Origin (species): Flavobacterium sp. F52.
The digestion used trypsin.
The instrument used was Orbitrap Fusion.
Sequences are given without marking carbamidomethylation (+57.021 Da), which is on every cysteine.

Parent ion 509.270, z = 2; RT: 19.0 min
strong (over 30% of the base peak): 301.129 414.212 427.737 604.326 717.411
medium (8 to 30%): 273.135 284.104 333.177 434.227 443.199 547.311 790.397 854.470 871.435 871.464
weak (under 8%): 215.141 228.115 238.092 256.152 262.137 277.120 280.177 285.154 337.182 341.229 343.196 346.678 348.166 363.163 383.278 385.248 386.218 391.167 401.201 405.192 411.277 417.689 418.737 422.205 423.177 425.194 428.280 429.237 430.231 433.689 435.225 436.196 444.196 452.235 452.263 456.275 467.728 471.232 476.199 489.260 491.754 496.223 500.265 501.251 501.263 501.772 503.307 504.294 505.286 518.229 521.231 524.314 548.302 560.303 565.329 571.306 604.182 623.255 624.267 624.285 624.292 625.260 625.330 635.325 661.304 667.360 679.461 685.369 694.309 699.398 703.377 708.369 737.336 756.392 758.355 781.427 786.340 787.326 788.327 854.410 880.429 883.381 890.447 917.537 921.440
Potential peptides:
1. YHLGLTADK [0.99]
Modified residues: none
Calculated mass: 1016.5291 Da
Share of listed intensity explained: 58%
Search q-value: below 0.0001
Observed mass: 1016.525 Da
Residues the ladder does not order: none
Peak assignments: y7 717.411 | y8++ 427.737 | y6 604.326 | b2 301.129 | b3 414.212 | a2 273.135 | y3 333.177 | y8 854.470 | y4 434.227 | b8 871.435 | y5 547.311 | precursor-H2O++ 500.265 | b4 471.232 | a3 386.218 | y2 262.137 | b6 685.369 | b6-H2O 667.360 | y8-H2O++ 418.737 | y7-H2O 699.398 | internal GLTA 343.196 | internal LTAD 401.201 | b7 756.392